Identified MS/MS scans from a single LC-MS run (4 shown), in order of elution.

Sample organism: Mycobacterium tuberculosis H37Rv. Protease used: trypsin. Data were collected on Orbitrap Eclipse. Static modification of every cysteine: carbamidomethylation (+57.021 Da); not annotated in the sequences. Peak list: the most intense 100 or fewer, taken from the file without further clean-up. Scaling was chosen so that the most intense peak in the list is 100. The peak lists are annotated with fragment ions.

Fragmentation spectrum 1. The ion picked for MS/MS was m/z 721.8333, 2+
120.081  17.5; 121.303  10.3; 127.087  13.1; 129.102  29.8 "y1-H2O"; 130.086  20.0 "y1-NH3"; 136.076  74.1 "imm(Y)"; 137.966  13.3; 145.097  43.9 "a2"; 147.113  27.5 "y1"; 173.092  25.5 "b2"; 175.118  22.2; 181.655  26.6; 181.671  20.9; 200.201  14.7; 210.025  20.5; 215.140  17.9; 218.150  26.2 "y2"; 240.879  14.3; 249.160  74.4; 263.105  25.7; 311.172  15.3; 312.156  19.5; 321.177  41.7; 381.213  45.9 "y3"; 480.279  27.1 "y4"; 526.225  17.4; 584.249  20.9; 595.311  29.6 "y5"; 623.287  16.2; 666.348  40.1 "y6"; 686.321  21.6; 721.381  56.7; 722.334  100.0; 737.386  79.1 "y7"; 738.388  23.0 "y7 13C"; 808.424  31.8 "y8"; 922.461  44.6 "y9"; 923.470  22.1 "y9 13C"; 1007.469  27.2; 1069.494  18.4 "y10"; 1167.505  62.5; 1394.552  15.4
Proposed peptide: TASNM[+15.9949]NAAADVYAK (high)
Precursor error: +0.9 ppm
Explained intensity: 46%
Taxon: Mycobacterium tuberculosis
Order not fixed by the main ion series: T1-A2, S3-N4

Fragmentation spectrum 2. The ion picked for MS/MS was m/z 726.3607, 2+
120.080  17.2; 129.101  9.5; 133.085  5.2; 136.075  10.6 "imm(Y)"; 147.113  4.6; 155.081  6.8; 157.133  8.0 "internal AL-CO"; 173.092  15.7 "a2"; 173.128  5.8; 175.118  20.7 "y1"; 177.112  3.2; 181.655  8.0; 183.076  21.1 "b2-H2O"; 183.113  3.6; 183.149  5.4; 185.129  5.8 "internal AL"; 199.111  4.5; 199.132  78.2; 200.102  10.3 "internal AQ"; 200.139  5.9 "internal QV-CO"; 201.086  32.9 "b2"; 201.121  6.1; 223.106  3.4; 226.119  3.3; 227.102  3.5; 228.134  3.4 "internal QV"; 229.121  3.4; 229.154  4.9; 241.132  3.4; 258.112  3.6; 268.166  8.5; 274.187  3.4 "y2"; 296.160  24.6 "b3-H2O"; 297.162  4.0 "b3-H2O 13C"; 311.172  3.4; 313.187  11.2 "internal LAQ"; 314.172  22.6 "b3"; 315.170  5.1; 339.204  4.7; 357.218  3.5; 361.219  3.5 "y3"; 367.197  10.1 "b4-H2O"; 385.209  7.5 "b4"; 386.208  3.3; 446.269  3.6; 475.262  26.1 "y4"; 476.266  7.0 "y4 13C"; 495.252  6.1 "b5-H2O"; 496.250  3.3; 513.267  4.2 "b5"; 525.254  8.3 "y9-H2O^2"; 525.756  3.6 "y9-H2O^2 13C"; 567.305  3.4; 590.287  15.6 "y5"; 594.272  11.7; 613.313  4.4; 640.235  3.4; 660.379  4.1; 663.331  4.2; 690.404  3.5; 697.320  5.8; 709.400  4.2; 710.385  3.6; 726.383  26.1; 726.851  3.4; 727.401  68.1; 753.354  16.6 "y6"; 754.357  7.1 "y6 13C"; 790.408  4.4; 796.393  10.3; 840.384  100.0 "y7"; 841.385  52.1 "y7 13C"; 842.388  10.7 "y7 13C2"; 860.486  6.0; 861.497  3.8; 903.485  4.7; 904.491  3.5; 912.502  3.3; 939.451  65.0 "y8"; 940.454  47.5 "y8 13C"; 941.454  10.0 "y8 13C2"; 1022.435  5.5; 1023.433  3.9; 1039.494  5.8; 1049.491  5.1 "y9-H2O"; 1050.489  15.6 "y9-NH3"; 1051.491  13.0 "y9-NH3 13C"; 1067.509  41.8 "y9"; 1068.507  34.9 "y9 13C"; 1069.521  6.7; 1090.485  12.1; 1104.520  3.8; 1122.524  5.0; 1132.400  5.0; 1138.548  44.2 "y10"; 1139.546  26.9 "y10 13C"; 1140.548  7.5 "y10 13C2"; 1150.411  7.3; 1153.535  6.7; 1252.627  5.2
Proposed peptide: EALAQVSYDNSVR (high)
Precursor error: +1.1 ppm
Explained intensity: 63%
Taxon: Mycobacterium tuberculosis
Order not fixed by the main ion series: E1-A2

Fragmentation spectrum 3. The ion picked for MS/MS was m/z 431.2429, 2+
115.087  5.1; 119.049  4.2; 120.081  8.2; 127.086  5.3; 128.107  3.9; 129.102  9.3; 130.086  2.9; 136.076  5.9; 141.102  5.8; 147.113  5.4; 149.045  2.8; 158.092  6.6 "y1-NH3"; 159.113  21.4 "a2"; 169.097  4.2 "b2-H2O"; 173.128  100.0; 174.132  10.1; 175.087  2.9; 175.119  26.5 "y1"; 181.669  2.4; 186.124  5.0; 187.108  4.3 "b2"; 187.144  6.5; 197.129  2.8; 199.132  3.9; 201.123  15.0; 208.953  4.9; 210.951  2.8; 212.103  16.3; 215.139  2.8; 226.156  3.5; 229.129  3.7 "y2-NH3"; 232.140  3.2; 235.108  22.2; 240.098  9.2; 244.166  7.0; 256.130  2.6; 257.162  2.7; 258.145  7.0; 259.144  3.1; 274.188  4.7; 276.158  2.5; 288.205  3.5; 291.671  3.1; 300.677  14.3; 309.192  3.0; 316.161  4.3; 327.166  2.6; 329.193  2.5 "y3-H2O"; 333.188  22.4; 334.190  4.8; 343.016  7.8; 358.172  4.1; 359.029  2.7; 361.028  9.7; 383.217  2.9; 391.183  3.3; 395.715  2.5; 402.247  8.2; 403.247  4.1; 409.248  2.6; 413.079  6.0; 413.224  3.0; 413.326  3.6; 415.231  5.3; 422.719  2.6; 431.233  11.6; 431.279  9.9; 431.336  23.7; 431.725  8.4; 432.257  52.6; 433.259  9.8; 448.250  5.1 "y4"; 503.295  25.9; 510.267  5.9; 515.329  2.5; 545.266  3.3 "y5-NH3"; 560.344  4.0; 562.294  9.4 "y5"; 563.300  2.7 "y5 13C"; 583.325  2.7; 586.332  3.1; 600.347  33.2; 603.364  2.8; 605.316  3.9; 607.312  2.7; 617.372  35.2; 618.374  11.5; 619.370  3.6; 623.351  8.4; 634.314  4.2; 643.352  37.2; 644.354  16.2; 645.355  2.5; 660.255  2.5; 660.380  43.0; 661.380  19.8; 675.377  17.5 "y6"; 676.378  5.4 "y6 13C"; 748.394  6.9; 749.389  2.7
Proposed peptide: SVLNTTAR (fairly high)
Precursor error: -0.4 ppm
Explained intensity: 12%
Taxon: Mycobacterium tuberculosis
Order not fixed by the main ion series: S1-V2, T5-A7

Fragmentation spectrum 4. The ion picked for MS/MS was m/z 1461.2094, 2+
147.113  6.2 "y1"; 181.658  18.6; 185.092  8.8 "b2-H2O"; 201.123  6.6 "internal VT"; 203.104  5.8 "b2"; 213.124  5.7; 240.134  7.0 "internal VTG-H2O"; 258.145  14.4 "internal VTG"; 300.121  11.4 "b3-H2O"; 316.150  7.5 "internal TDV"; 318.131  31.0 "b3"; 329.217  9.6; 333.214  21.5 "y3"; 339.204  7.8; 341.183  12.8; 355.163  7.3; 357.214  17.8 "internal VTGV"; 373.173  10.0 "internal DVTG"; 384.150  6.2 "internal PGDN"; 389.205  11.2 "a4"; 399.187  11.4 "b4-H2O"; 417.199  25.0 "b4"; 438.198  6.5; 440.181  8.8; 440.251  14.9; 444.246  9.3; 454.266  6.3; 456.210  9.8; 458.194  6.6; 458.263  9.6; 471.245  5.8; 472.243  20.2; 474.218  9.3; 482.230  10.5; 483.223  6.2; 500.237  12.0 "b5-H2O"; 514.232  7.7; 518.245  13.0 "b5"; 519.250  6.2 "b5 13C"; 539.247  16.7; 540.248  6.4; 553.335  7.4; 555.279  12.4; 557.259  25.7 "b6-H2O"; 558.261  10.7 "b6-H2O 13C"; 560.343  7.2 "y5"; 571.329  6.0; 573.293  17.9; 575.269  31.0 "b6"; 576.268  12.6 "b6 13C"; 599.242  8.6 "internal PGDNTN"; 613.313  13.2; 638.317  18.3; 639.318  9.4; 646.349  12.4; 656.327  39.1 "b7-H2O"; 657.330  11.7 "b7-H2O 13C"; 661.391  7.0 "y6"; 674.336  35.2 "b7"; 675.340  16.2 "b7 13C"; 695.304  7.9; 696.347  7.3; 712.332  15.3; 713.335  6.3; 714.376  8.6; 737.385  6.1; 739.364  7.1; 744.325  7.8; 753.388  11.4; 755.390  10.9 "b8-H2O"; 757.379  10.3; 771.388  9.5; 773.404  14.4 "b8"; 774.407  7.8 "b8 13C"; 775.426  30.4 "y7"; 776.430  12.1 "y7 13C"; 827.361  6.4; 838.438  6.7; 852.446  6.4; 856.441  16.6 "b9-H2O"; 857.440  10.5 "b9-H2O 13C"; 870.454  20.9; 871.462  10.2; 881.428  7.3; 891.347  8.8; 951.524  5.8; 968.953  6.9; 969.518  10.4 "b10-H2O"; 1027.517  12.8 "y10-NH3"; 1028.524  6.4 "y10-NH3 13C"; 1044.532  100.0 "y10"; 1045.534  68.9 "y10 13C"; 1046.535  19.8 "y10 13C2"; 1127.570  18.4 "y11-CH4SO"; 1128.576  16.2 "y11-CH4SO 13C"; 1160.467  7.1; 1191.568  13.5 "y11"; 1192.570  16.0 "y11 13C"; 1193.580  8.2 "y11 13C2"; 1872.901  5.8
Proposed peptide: TTDVTGVVTLPEGTEMVM[+15.9949]PGDNTNISVK (fairly high)
Precursor error: -0.1 ppm
Explained intensity: 62%
Taxon: Mycobacterium tuberculosis
Order not fixed by the main ion series: T9-V17, P19-D21, N24-I25, S26-V27